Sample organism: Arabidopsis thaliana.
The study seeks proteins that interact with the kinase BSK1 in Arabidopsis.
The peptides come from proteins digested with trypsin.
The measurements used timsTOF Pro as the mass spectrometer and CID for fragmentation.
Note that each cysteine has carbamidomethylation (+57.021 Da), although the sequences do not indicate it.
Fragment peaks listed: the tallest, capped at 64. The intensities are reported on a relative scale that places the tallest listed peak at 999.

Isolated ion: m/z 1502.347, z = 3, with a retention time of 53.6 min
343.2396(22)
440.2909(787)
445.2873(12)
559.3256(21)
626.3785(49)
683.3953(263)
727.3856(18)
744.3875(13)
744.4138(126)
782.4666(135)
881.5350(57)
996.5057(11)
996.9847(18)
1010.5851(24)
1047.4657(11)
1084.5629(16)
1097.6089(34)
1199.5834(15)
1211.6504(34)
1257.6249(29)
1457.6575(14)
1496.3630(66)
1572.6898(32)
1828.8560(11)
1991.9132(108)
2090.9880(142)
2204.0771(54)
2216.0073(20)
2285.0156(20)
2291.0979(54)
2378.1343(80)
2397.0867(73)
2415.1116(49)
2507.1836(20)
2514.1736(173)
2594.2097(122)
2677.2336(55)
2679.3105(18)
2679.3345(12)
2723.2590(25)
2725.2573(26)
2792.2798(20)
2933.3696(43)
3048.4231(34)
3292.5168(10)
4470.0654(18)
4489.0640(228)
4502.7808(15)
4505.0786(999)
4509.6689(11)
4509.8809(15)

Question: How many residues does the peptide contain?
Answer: 40 amino acid residues.

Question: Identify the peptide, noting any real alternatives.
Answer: LFALNGQPNEEDEDPLESESSIVYDDEEENSEVVGWPPVK
Estimated probability: 99%

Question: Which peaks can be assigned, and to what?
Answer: precursor (4505.0786), y4 (440.2909), y6 (683.3953), b23 (2514.1736), y18 (2090.9880), y7 (782.4666), b7 (744.4138), y23 (2594.2097), y17 (1991.9132), y21 (2378.1343), b22-H2O (2397.0867), precursor-H2O³⁺ (1496.3630), y8 (881.5350), b24 (2677.2336), y20 (2291.0979), y19 (2204.0771), b22 (2415.1116), y5 (626.3785), y26 (2933.3696), y11 (1211.6504), y27 (3048.4231), y10 (1097.6089), b14 (1572.6898), y24 (2723.2590), y9 (1010.5851), y3 (343.2396), b5 (559.3256), b21-NH3 (2285.0156), y22 (2507.1836), b25 (2792.2798), b7-NH3 (727.3856), b10 (1084.5629), b13 (1457.6575), b4 (445.2873), y16 (1828.8560), y29 (3292.5168)